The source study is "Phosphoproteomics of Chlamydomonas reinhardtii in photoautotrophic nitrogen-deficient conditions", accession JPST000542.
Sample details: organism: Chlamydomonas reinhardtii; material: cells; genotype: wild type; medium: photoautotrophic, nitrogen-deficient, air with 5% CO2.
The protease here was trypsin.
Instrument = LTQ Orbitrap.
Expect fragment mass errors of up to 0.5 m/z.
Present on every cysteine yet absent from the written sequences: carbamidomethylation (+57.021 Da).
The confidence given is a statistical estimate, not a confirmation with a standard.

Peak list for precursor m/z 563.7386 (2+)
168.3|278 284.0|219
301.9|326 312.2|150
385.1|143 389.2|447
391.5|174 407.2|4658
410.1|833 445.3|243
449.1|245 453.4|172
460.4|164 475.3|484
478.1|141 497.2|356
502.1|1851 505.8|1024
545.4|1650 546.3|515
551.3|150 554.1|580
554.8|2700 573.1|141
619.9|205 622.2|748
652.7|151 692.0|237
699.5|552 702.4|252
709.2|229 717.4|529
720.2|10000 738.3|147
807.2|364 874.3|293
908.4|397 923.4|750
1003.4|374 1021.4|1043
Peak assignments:
312.2: b3-H3PO4+
389.2: y4-H2O+
407.2: y4+
410.1: b3+
475.3: b4-H3PO4+
554.1: y5+
554.8: precursor-H2O++
622.2: b5-H3PO4+
699.5: y6-H2O+
702.4: b5-H2O+
709.2: b6-H3PO4+
717.4: y6+
720.2: b5+
807.2: b6+
908.4: b7+
923.4: b8-H3PO4+
1003.4: b8-H2O+
1021.4: b8+
Suggested sequence: S[+79.9663]LEYFSTLS (secure, 99%)
PTMs: phosphorylation on S1 | Elemental formula: C48H72N9O20P | Precursor error: -0.4 ppm | Cleavages seen: 6 of 8 | Residues whose order the peaks leave open: S1-E3